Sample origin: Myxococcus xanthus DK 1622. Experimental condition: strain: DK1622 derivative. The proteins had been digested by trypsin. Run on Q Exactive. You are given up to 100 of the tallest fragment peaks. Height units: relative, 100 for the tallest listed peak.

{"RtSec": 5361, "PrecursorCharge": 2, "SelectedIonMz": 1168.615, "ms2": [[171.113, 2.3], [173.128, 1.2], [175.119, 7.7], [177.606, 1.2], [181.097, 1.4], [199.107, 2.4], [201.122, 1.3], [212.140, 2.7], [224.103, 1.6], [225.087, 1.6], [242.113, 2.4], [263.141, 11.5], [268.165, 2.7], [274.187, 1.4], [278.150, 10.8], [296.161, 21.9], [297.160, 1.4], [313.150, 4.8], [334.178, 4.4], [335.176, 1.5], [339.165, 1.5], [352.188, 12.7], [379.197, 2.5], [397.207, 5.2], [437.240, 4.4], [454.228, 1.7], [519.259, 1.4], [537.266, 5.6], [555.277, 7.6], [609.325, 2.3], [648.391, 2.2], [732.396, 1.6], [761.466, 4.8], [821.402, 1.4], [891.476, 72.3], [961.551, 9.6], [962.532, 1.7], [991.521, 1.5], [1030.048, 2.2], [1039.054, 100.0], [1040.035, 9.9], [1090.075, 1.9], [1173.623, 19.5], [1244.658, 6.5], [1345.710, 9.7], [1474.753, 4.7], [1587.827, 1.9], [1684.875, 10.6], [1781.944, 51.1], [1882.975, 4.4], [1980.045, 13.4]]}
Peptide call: ASTPPTPPLETAPDAELGAFVVR (99%)
Matched intensity: 85% | Bonds covered: 15 of 22 | Protein: PDZ domain protein (MXAN_6725, Q1CXN1) | Position in protein: 55-77 | Taxon: Myxococcus xanthus | Residues the ladder does not order: A1-T3, P13-D14, A15-E16, G18-V21
Fragment assignments:
m/z 175.119: y_1
m/z 274.187: y_2
m/z 648.391: y_6
m/z 761.466: y_7
m/z 961.551: y_9
m/z 1173.623: y_11
m/z 1244.658: y_12
m/z 1345.710: y_13
m/z 1474.753: y_14
m/z 1587.827: y_15
m/z 1684.875: y_16
m/z 1781.944: y_17
m/z 891.476: y_17²⁺
m/z 1882.975: y_18
m/z 1980.045: y_19
m/z 1039.054: y_20²⁺
m/z 454.228: b_5
m/z 555.277: b_6
m/z 991.521: b_10
m/z 1030.048: y_20-H2O²⁺
m/z 242.113: b_3-H2O
m/z 339.165: b_4-H2O
m/z 537.266: b_6-H2O
m/z 171.113: internal LG
m/z 181.097: internal TP-H2O
m/z 199.107: internal TP
m/z 278.150: internal TPP-H2O
m/z 296.161: internal TPP
m/z 397.207: internal TPPT
m/z 437.240: internal PPLE
m/z 609.325: internal PPLETA